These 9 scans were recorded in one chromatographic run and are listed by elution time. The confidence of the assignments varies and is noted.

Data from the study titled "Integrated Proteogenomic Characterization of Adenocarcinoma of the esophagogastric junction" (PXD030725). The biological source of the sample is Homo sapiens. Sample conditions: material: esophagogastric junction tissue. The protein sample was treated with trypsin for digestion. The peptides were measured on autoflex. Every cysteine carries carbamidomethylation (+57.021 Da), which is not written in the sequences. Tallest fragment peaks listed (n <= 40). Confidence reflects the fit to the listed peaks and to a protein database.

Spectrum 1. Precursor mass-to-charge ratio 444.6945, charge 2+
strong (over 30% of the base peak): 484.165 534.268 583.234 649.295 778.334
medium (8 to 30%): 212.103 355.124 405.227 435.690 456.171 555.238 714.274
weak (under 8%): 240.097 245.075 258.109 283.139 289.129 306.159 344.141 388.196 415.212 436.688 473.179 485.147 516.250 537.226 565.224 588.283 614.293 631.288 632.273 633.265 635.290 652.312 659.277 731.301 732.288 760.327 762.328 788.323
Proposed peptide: QE(-h2o)DEVMR 0.60 or something unlisted 0.40
Fragment annotation: {"y5": 649.295, "b4": 484.165, "b5": 583.234, "y4": 534.268, "b3": 355.124, "a2": 212.103, "a5": 555.238, "precursor-H2O²⁺": 435.690, "b6": 714.274, "y3": 405.227, "a4": 456.171, "b5-H2O": 565.224, "b2": 240.097, "y2-NH3": 289.129, "y6": 760.327, "y5-NH3": 632.273, "y2": 306.159, "y5-H2O": 631.288, "y3-NH3": 388.196, "DE internal": 245.075}

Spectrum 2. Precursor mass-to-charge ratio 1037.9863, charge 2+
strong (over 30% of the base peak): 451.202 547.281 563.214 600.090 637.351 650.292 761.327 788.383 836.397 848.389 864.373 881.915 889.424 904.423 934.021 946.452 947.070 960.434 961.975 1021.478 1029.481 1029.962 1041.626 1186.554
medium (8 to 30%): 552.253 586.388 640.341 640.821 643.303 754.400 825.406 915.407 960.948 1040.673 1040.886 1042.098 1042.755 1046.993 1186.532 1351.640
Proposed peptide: YGNQVSEHTLGTVHTHSAH 0.45 or something unlisted 0.55
Fragment annotation: {"y9": 946.452, "y8": 889.424, "b11": 1186.554, "precursor-NH3²⁺": 1029.481, "y7": 788.383, "y4": 451.202, "b18²⁺": 960.434, "y5": 552.253, "b8": 915.407}

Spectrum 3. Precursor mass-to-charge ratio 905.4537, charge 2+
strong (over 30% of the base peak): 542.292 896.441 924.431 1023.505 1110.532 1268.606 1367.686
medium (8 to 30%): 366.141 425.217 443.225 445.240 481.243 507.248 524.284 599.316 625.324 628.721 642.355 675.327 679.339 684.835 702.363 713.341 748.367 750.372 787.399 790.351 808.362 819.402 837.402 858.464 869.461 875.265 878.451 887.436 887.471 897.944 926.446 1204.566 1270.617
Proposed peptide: TAAAQVGTSVSSATNTSTR 0.99
Modified residues: none; Protein's organism: Homo sapiens; Order not fixed by the main ion series: T1-A2, T14-R19
Fragment annotation: {"b6": 542.292, "y9": 924.431, "y13": 1268.606, "precursor-H2O²⁺": 896.441, "y11": 1110.532, "y14": 1367.686, "y10": 1023.505, "y7": 750.372, "y8": 837.402, "b7": 599.316, "y15²⁺": 748.367, "b5": 443.225, "b9": 787.399, "b5-H2O": 425.217, "y6": 679.339, "b6-H2O": 524.284, "y14-H2O²⁺": 675.327, "y17²⁺": 819.402}

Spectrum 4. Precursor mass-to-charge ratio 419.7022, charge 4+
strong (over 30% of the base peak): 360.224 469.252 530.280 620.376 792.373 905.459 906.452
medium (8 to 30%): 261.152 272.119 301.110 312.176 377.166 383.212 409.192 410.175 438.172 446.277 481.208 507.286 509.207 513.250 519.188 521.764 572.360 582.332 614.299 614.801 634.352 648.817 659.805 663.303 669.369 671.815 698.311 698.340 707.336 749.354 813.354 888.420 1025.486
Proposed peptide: VYAN(deam)GQHLFDFAHR 0.95
Modified residues: deamidation on N4; Protein's organism: Homo sapiens; Order not fixed by the main ion series: V1-Y2, G5-Q6, F9-D10, H13-R14
Fragment annotation: {"y6": 792.373, "y7": 905.459, "y4": 530.280, "y11²⁺": 671.815, "y12²⁺": 707.336, "y3": 383.212, "y4-NH3": 513.250, "N(deam)GQ internal": 301.110, "N(deam)GQH internal": 438.172, "y8²⁺": 521.764, "y11-NH3²⁺": 663.303, "y2": 312.176, "y7-NH3": 888.420, "b7-H2O²⁺": 377.166, "y8-NH3": 1025.486, "y10²⁺": 614.299, "FDFA internal": 481.208}

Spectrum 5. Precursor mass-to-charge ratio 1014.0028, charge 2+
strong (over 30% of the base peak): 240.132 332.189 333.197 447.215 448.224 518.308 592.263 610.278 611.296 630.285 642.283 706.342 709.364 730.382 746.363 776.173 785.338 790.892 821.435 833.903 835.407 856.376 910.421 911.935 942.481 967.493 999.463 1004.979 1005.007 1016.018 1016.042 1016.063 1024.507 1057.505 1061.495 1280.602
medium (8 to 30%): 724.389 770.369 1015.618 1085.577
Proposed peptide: ITFRPDSADGMLLYN(deam)GQK 0.55 or something unlisted 0.45
Fragment annotation: {"y4": 447.215, "b6": 730.382, "y3": 332.189, "b13²⁺": 709.364, "b14²⁺": 790.892, "y9": 1024.507, "y12-NH3": 1280.602, "precursor-H2O²⁺": 1005.007, "y5": 610.278, "b4": 518.308, "y6-NH3": 706.342, "y8": 967.493}

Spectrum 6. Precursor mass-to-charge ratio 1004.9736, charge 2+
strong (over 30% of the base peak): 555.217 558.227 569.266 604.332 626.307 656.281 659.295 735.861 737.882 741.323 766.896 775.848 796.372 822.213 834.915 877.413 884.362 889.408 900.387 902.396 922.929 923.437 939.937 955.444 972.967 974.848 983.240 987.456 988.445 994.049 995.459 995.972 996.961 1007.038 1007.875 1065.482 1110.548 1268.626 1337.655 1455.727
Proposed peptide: LDVYLSHNPAGTSVQNM(ox)F 0.35 or something unlisted 0.65
Fragment annotation: {"precursor-H2O²⁺": 995.972, "b10": 1110.548, "y6": 741.323, "b12": 1268.626, "y4": 555.217, "b13-H2O": 1337.655, "precursor-CH4SO²⁺": 972.967, "b5": 604.332, "b12-NH3²⁺": 626.307}

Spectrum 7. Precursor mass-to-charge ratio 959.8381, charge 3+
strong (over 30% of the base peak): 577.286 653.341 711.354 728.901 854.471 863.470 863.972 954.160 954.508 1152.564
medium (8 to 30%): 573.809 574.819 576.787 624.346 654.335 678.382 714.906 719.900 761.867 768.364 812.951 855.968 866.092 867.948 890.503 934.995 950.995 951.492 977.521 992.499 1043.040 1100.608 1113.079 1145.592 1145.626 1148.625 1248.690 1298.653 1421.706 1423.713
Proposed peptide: IKDEPPPLSPAPLTPATPSSLDPFFSR 0.90
Modified residues: none; Protein's organism: Homo sapiens; Cleavage: one end was not made by the enzyme; Order not fixed by the main ion series: I1-L8, P10-A11, P12-L13, P15-A16, P18-L21, P23-R27
Fragment annotation: {"b14²⁺": 728.901, "y13²⁺": 711.354, "y10": 1152.564, "b17²⁺ isotope": 863.972, "b17²⁺": 863.470, "y5": 653.341, "precursor-NH3³⁺": 954.160, "b17-H2O²⁺": 854.471, "b16²⁺": 812.951, "b9": 977.521, "b14-H2O²⁺": 719.900, "y18²⁺ isotope": 951.492, "b8": 890.503, "y10²⁺": 576.787, "b13²⁺": 678.382, "y18²⁺": 950.995, "y13": 1421.706, "y6": 768.364, "b11": 1145.626, "b22²⁺": 1113.079, "y14²⁺": 761.867}

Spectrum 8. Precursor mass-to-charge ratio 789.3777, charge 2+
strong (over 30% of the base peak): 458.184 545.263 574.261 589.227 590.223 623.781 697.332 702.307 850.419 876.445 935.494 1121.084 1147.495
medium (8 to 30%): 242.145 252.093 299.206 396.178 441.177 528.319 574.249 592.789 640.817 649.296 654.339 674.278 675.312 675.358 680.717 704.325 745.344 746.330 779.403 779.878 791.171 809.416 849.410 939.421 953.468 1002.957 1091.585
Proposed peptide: (+26)-TGDTGMLPANYVEAI 0.40 or something unlisted 0.60
Fragment annotation: {"b5": 458.184, "b7": 702.307, "b6": 589.227, "b11": 1147.495, "y8": 876.445, "y7": 779.403}

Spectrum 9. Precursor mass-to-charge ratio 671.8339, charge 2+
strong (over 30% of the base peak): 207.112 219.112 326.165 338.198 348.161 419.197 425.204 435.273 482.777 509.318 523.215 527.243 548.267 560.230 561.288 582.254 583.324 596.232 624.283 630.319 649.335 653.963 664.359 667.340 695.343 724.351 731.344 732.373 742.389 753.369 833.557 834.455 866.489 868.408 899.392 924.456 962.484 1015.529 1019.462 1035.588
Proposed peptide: YFAEALGPLQSF 0.55 or something unlisted 0.45
Fragment annotation: {"y6-H2O": 630.319, "a6": 667.340, "b5": 582.254, "b9": 962.484, "b6": 695.343, "y10-NH3": 1015.529}